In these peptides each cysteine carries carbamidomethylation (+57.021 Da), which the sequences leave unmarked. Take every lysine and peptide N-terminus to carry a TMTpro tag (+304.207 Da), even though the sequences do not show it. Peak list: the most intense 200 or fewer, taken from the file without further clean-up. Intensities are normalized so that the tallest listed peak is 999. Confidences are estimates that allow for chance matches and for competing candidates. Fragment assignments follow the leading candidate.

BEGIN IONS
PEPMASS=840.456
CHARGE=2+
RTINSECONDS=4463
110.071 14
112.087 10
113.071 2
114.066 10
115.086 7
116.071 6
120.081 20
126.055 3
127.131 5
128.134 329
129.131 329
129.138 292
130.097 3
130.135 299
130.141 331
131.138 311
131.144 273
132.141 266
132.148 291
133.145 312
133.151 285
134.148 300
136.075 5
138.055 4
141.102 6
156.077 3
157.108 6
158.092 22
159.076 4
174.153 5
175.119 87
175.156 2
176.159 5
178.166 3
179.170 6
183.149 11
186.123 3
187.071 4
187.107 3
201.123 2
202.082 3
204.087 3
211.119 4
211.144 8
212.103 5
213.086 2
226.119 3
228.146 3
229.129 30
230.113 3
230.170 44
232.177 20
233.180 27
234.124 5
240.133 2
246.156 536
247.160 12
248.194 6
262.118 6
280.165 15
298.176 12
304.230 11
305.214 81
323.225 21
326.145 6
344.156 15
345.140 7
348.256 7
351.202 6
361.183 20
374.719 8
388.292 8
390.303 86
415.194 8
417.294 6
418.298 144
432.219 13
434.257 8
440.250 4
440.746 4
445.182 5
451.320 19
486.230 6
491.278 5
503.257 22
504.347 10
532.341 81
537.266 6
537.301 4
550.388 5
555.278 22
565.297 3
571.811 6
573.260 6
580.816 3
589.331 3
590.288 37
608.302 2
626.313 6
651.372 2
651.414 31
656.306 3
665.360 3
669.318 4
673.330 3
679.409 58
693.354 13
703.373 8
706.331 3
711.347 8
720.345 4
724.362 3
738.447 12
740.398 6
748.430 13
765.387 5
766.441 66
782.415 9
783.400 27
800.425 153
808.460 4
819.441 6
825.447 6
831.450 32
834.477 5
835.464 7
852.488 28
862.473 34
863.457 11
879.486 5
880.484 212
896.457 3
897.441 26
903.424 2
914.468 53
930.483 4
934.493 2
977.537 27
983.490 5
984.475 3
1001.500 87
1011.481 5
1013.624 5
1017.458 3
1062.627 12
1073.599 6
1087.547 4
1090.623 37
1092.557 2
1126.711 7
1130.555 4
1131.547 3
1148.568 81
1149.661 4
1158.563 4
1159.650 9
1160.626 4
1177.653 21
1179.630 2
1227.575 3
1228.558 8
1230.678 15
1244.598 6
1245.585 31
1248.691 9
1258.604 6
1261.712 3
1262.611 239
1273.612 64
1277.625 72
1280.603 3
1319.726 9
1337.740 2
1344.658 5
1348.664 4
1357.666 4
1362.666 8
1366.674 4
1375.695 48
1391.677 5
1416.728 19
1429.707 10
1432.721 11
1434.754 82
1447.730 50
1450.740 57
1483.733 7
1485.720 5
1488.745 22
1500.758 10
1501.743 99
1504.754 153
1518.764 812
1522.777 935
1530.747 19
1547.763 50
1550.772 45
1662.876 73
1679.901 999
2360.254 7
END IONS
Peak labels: [(112.087, "immonium R-NH3"), (120.081, "immonium F"), (127.131, "reporter ion"), (128.134, "reporter ion"), (129.131, "reporter ion"), (129.138, "reporter ion"), (130.135, "reporter ion"), (130.141, "reporter ion"), (131.138, "reporter ion"), (131.144, "reporter ion"), (132.141, "reporter ion"), (132.148, "reporter ion"), (133.145, "reporter ion"), (133.151, "reporter ion"), (134.148, "reporter ion"), (157.108, "y1-H2O"), (158.092, "y1-NH3"), (175.119, "y1"), (212.103, "int SAA-H2O"), (228.146, "y2-H2O"), (229.129, "y2-NH3"), (230.113, "int SAA"), (246.156, "y2"), (247.160, "y2 iso1"), (280.165, "int PLS-H2O"), (298.176, "int PLS"), (305.214, "cleaved tag"), (344.156, "y3-NH3"), (345.140, "int SAAD"), (361.183, "y3"), (390.303, "a1"), (415.194, "y4-NH3"), (418.298, "b1"), (432.219, "y4"), (440.250, "int PLSAA"), (486.230, "y5-NH3"), (503.257, "y5"), (504.347, "a2"), (532.341, "b2"), (555.278, "int PLSAAD"), (573.260, "y6-NH3"), (590.288, "y6"), (651.414, "a3"), (679.409, "b3"), (703.373, "y7"), (738.447, "a4"), (748.430, "b4-H2O"), (766.441, "b4"), (782.415, "y8-H2O"), (783.400, "y8-NH3"), (800.425, "y8"), (831.450, "p-H2O++"), (852.488, "a5"), (862.473, "b5-H2O"), (863.457, "b5-NH3"), (880.484, "b5"), (896.457, "y9-H2O"), (897.441, "y9-NH3"), (914.468, "y9"), (977.537, "b6"), (983.490, "y10-H2O"), (984.475, "y10-NH3"), (1001.500, "y10"), (1062.627, "a7"), (1073.599, "b7-NH3"), (1090.623, "b7"), (1130.555, "y11-H2O"), (1148.568, "y11"), (1149.661, "a8"), (1159.650, "b8-H2O"), (1160.626, "b8-NH3"), (1177.653, "b8"), (1230.678, "b9-H2O"), (1244.598, "y12-H2O"), (1245.585, "y12-NH3"), (1248.691, "b9"), (1262.611, "y12"), (1319.726, "b10"), (1434.754, "b11"), (1679.901, "p")]
Candidate peptides:
* INFSNPLSAADAR [0.99]
Molecular formula: C67[13C]7H119N19[15N]2O23
Theoretical neutral mass: 1678.8963 Da
Matched intensity: 70%
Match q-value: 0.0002
Organism: Rattus norvegicus
Stretches of unproven order: none

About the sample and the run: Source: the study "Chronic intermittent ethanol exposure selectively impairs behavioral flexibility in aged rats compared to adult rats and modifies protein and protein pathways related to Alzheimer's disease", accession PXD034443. The sample was taken from Rattus norvegicus. Recorded for this sample: material: hippocampus; time: aged (70 weeks old at start); tmt mix: ethanol gavage and water gavage rats; fraction: 11. Protease: trypsin. Data acquired on Q Exactive HF.